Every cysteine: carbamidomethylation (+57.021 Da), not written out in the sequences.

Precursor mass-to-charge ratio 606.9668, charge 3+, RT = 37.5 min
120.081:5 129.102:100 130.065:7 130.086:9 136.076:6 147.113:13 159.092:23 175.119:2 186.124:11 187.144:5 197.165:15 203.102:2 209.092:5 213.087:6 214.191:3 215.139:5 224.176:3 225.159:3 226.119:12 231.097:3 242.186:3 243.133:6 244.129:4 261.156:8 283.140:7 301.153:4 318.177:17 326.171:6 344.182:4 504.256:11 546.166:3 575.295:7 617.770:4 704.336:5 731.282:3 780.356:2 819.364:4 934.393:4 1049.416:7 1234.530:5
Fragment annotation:
y1-H2O 129.102
y1-NH3 130.086
y1 147.113
imm(W) 159.092
a2 214.191
b2-H2O 224.176
b2-NH3 225.159
b2 242.186
y2-NH3 244.129
y2 261.156
y3-NH3 301.153
y3 318.177
int IET-H2O 326.171
int IET 344.182
y4 504.256
y5 575.295
y11++ 617.770
y6 704.336
y14-H2O++ 780.356
y7 819.364
y8 934.393
y9 1049.416
y11 1234.530
Suggested sequence: KIETLGKDDDEAWGNK
Assignment confidence: 99%
Next best: none in contention
Calculated monoisotopic mass: 1817.8796 Da
Matched intensity: 70%
Species: Treponema denticola
Neutral mass: 1817.879 Da

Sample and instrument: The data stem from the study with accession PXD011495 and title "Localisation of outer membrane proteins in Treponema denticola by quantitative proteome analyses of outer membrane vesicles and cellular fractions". This one is from Treponema denticola ATCC 35405. SDS-PAGE for 6 min, in-gel trypsin digestion, Orbitrap (Q Exactive) LC-MS/MS, label-free quantification with MaxQuant. Conditions of this sample: strain: ATCC 35405. Peptides were generated by digestion with trypsin. Instrument used: Q Exactive.